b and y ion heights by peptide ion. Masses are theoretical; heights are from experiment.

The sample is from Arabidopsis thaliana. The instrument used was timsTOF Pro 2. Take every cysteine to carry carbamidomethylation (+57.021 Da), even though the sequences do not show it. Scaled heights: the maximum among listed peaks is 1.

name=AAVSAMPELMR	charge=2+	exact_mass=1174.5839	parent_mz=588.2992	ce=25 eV
|n|MZ|Int.|annotation|
|---|---|---|---|
|1|400.219|0.244|b5|
|2|645.339|1.000|y5|
|3|776.379|0.427|y6|
|4|847.416|0.473|y7|
|5|934.448|0.740|y8|
|6|1033.517|0.282|y9|

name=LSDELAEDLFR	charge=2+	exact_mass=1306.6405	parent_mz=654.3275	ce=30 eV
|n|MZ|Int.|annotation|
|---|---|---|---|
|1|445.193|0.582|b4|
|2|550.298|0.640|y4|
|3|629.314|0.529|b6|
|4|679.341|0.796|y5|
|5|750.378|1.000|y6|
|6|863.462|0.221|y7|
|7|873.384|0.308|b8|
|8|992.505|0.523|y8|
|9|1107.532|0.453|y9|
|10|1194.564|0.151|y10|

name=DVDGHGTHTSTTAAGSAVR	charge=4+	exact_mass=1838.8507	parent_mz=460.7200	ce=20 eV
|n|MZ|Int.|annotation|
|---|---|---|---|
|1|345.224|1.000|y3|
|2|432.257|0.427|y4|
|3|489.278|0.232|y5|
|4|511.267|0.071|y11²⁺|
|5|554.736|0.333|b11²⁺|
|6|560.315|0.311|y6|
|7|605.260|0.509|b12²⁺|
|8|631.352|0.371|y7|
|9|640.779|0.581|b13²⁺|
|10|704.808|0.461|b15²⁺|
|11|819.338|0.442|b8|
|12|1007.418|0.232|b10|
|13|1108.465|0.210|b11|

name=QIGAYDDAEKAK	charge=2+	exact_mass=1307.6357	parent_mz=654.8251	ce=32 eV
|n|MZ|Int.|annotation|
|---|---|---|---|
|1|346.245|1.000|y3|
|2|546.325|0.436|y5|
|3|661.352|0.558|y6|
|4|776.378|0.370|y7|
|5|939.442|0.558|y8|
|6|1010.479|0.333|y9|
|7|1067.500|0.430|y10|

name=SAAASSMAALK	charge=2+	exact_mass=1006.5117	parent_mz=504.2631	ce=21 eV
|n|MZ|Int.|annotation|
|---|---|---|---|
|1|331.234|0.673|y3|
|2|402.271|0.749|y4|
|3|620.344|0.206|y6|
|4|707.376|1.000|y7|
|5|778.413|0.367|y8|
|6|849.450|0.633|y9|
|7|920.487|0.357|y10|